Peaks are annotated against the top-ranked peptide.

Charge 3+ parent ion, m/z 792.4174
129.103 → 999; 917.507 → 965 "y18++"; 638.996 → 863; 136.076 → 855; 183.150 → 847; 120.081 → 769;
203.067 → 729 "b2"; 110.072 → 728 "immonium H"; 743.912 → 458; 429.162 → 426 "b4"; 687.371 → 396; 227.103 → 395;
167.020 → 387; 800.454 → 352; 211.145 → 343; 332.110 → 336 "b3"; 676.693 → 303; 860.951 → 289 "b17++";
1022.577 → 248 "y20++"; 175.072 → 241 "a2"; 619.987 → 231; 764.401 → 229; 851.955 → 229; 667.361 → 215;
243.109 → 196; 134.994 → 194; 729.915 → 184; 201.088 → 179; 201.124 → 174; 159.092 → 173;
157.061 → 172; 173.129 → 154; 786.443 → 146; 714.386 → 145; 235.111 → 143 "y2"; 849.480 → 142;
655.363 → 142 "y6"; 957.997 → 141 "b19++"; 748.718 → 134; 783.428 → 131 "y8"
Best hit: SDEPIPAKELERGVAGAHGLLCL
Conf.: 90%
Chemical formula: C103H171N29O33S
Calculated monoisotopic mass: 2374.2315 Da
Precursor error: -0.5 ppm
Share of listed intensity explained: 31%
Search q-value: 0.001
Protein: Glyoxylate reductase/hydroxypyruvate reductase (GRHPR, Q9UBQ7)
Location: 36-58
Organism: Homo sapiens
Neutral mass: 2374.230 Da
Stretches of unproven order: S1-D2, P6-A15, G16-A17, H18-G19, C22-L23

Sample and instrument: The study covers Escherichia coli and Homo sapiens. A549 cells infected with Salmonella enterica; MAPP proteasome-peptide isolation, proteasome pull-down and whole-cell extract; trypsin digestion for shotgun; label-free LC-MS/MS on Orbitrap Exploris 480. Sample details: strain: A549; material: cells. Measurement was carried out with no protease digestion. MS2 spectra: HCD, acquired on Orbitrap Exploris 480.